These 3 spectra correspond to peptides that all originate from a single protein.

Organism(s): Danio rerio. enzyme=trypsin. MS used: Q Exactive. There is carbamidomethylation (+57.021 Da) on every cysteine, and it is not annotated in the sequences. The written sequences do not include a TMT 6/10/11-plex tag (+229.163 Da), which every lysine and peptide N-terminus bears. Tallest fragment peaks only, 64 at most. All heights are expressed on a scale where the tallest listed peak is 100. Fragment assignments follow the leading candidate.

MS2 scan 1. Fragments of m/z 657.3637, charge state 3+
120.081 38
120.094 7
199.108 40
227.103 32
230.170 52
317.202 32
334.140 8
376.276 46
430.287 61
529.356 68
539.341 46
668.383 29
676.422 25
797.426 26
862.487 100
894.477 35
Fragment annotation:
y1: 376.276
y2: 539.341
y3: 668.383
y4: 797.426
y5: 894.477
b1: 317.202
b2: 430.287
b3: 529.356
b4: 676.422
b6: 862.487
int TP: 199.108
int PE: 227.103
int FAD: 334.140
imm. F: 120.081
tag ion: 230.170
Best hit: SLVFADLTPEEYK
Confidence: 99%

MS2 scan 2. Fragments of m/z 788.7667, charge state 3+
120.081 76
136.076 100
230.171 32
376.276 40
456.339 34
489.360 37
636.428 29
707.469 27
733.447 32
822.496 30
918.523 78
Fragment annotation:
y1: 376.276
y2: 489.360
y3: 636.428
y4: 707.469
y5: 822.496
b2: 456.339
b4: 733.447
b6: 918.523
imm. F: 120.081
imm. Y: 136.076
tag ion: 230.171
Best hit: LLYNGQYFNSIDAFIK
Confidence: 99%

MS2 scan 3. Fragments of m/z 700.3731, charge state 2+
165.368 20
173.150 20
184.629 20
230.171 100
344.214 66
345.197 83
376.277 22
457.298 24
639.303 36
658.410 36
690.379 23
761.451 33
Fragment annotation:
y1: 376.277
y4: 761.451
b1: 345.197
b3: 639.303
tag ion: 230.171
Best hit: DYMWAQK
Confidence: 90%

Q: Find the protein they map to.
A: Amine oxidase (aoc2, A0A8M1N4I9).

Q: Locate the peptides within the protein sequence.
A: SLVFADLTPEEYK (52-64), DYMWAQK (68-74), LLYNGQYFNSIDAFIK (254-269).

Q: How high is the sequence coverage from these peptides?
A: Sequence coverage: 36/754 residues, 5%.